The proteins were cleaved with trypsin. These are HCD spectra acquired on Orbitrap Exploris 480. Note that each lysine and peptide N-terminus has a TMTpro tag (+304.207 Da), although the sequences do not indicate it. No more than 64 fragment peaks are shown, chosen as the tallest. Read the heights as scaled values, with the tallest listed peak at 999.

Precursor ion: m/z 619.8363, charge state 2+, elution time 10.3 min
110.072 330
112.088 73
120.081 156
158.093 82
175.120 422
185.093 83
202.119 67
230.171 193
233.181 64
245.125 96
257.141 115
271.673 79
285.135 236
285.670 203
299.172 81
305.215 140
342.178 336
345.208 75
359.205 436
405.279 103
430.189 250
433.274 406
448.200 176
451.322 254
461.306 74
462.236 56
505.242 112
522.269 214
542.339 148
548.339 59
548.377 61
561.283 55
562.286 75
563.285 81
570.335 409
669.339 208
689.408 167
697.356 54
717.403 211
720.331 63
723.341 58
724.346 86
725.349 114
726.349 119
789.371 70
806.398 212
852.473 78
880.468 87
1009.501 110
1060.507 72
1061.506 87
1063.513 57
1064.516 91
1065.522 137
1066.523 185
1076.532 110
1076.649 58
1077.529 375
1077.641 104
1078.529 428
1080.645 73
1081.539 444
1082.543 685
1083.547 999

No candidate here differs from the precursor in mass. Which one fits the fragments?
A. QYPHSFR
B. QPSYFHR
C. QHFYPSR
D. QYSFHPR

Candidate C. b and y ions matched to peaks: 3 for A, 3 for B, 9 for C and 3 for D.

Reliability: almost certain, 98%
Annotation: 110.07 (Imm-H) | 112.09 (Imm-R-17) | 120.08 (Imm-F) | 158.09 (y1-17) | 175.12 (y1) | 245.13 (y2-17) | 305.22 (intact tag) | 342.18 (y3-17) | 359.21 (y3) | 405.28 (a1) | 433.27 (b1) | 448.20 (internal HFY) | 505.24 (y4-17) | 522.27 (y4) | 542.34 (a2) | 570.34 (b2) | 669.34 (y5) | 689.41 (a3) | 717.40 (b3) | 789.37 (y6-17) | 806.40 (y6) | 852.47 (a4) | 880.47 (b4)